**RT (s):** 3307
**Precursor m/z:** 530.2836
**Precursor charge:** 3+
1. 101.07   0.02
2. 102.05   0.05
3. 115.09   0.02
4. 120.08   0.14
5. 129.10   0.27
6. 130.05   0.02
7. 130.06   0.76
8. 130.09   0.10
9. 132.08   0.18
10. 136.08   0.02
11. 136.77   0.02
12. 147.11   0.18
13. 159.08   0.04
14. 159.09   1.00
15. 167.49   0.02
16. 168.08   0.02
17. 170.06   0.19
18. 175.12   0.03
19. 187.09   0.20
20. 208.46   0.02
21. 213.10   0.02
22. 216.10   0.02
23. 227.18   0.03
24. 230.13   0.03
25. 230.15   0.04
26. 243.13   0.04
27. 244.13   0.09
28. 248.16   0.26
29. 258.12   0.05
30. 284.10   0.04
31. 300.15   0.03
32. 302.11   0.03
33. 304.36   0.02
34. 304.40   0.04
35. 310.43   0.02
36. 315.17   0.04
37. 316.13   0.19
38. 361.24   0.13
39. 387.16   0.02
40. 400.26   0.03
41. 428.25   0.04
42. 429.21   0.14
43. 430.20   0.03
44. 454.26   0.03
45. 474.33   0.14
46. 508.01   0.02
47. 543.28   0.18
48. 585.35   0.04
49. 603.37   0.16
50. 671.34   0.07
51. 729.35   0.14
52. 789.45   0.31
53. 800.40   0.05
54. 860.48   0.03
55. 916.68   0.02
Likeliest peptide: KDAIDWAWELLTK - very high, 99%
Mass error: -0.5 ppm
Intensity explained: 66%
Cleavages seen: 11 of 12
What each peak is:
* 147.11 = y1
* 248.16 = y2
* 361.24 = y3
* 474.33 = y4
* 603.37 = y5
* 789.45 = y6
* 860.48 = y7
* 244.13 = b2
* 315.17 = b3
* 428.25 = b4
* 543.28 = b5
* 729.35 = b6
* 800.40 = b7
* 671.34 = b11++
* 129.10 = y1-H2O
* 130.09 = y1-NH3
* 230.15 = y2-H2O
* 585.35 = y5-H2O
* 400.26 = a4
* 227.18 = internal LL
* 230.13 = internal WA-CO
* 243.13 = internal EL
* 258.12 = internal WA
* 300.15 = internal DAI
* 302.11 = internal DW
* 316.13 = internal WE
* 387.16 = internal AWE
* 429.21 = internal WEL
* 102.05 = imm. E
* 159.09 = imm. W

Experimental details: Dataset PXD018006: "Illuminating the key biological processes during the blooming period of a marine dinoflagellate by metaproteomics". Material from Prorocentrum donghaiense was analysed. The sample: material: cells (field phytoplankton); setting: coastal sea, dinoflagellate bloom area; extract: tryptic peptides, high-pH reversed-phase fraction. The proteins were cleaved with trypsin. Acquisition details: instrument Q Exactive HF, fragmentation HCD.